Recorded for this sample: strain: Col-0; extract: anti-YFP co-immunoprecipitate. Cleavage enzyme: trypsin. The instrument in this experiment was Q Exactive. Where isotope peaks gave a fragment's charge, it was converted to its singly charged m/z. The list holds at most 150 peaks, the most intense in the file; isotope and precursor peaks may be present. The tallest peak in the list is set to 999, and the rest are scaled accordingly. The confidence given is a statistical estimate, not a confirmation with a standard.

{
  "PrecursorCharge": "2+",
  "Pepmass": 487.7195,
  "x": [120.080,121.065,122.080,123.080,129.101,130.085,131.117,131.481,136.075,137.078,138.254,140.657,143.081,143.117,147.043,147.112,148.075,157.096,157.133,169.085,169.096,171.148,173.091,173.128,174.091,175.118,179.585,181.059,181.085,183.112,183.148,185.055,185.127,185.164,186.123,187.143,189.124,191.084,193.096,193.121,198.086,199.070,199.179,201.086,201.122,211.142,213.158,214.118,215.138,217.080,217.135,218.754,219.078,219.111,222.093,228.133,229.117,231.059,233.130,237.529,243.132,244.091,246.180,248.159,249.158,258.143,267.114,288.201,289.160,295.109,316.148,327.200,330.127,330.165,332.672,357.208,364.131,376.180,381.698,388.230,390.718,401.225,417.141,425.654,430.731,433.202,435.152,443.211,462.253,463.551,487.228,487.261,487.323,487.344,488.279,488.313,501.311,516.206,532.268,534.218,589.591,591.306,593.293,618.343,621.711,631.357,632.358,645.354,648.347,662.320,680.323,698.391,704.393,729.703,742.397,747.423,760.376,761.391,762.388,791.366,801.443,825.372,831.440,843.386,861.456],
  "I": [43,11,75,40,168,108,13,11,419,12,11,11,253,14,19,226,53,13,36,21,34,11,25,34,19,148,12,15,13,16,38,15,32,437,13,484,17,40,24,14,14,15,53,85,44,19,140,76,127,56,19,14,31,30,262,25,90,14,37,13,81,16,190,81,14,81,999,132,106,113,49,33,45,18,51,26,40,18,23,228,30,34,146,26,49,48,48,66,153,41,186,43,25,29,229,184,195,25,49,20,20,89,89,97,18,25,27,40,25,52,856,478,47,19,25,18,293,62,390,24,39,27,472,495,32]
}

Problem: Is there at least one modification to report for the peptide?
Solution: Nope.

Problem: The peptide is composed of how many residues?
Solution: Number of residues: 8.

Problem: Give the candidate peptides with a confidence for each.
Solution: MYSMSEVK [99%]

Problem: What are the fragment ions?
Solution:
147.112	y1
246.180	y2
462.253	y4
593.293	y5
680.323	y6
843.386	y7
295.109	b2
129.101	y1-H2O
130.085	y1-NH3
357.208	y3-H2O
662.320	y6-H2O
825.372	y7-H2O
364.131	b3-H2O
267.114	a2
316.148	int. SEV
435.152	int. SMSE
136.075	imm(Y)
137.078	imm(Y) isotope

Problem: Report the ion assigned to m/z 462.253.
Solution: Ion y4 is the peak at m/z 462.253: the last 4 residues (SEVK), charge 1+.

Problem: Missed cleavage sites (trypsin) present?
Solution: No.

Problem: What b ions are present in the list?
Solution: b2.

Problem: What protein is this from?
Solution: Nitrate reductase [NADH] 2 (NIA2, P11035), residues 544 to 551 (other genes whose proteins hold it: 3).